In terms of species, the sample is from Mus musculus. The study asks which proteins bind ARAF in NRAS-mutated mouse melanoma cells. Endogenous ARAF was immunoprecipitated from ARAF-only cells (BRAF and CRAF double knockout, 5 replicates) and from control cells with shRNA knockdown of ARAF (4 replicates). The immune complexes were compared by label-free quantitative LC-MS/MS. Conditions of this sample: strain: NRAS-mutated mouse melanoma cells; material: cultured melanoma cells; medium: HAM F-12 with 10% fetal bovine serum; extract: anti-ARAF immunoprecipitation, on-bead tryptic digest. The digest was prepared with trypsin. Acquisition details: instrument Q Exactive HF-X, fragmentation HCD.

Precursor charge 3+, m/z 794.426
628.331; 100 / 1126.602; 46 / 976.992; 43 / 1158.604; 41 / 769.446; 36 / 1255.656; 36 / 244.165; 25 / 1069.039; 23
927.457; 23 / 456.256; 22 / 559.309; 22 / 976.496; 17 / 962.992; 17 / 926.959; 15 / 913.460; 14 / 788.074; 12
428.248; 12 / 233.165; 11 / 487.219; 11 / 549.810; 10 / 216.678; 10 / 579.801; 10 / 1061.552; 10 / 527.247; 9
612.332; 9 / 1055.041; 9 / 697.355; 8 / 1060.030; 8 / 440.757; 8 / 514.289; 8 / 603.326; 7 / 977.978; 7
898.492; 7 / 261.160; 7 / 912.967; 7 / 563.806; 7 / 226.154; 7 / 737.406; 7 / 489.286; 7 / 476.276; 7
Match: FLEHKGPVFAPPYEPLPESVK
Reliability: highly likely, 90%
Mods: none | Share of listed intensity explained: 54% | Bond coverage: 7 of 20 | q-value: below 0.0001 | Protein: DNA topoisomerase 1 (Top1, Q04750) | Location: 221-241 | Taxon: Mus musculus | Stretches of unproven order: F1-L2, E3-A10, P15-L16, P17-K21
Fragment assignments: y5 = 559.309; y7 = 769.446; y8 = 898.492; y9 = 1061.552; y10 = 1158.604; y10++ = 579.801; y11 = 1255.656; y11++ = 628.331; b2 = 261.160; b10 = 1126.602; b10++ = 563.806; b11++ = 612.332; b11-H2O++ = 603.326; b19-NH3++ = 1060.030; a2 = 233.165; internal PPYE = 487.219; internal PPYEPL = 697.355